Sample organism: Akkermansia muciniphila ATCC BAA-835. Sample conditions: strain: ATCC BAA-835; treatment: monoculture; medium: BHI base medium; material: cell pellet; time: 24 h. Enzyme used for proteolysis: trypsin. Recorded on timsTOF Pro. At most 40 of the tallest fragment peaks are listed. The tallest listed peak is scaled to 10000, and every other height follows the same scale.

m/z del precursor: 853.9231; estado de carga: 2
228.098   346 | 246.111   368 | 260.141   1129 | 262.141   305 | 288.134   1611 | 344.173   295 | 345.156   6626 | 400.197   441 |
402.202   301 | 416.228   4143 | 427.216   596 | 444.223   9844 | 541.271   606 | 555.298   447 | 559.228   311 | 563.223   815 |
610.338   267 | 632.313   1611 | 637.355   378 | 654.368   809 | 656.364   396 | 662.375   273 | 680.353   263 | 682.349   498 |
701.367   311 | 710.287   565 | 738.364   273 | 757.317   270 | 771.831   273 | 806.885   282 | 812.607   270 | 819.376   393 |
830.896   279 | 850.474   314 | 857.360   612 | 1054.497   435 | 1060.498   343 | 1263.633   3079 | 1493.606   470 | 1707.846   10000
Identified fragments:
* 260.141 = a2
* 288.134 = b2
* 345.156 = b3
* 416.228 = a4
* 444.223 = b4
* 541.271 = b5
* 563.223 = y5
* 632.313 = y11^2
* 654.368 = b6
* 701.367 = y13-H2O^2
* 710.287 = y6
* 850.474 = b8
* 857.360 = y7
* 1263.633 = y11
Proposed sequence: TWGVPLPVFFDEDGK
Confidence: 0.99
Modifications: none; Elemental formula: C82H115N17O23; Theoretical neutral mass: 1705.8352 Da; Bonds covered: 8 of 14; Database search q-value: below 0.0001; Protein: Isoleucine--tRNA ligase (ileS, A0A6N2TDA5); Protein positions: 464-478; Taxon: Akkermansia muciniphila; Observed mass: 1705.832 Da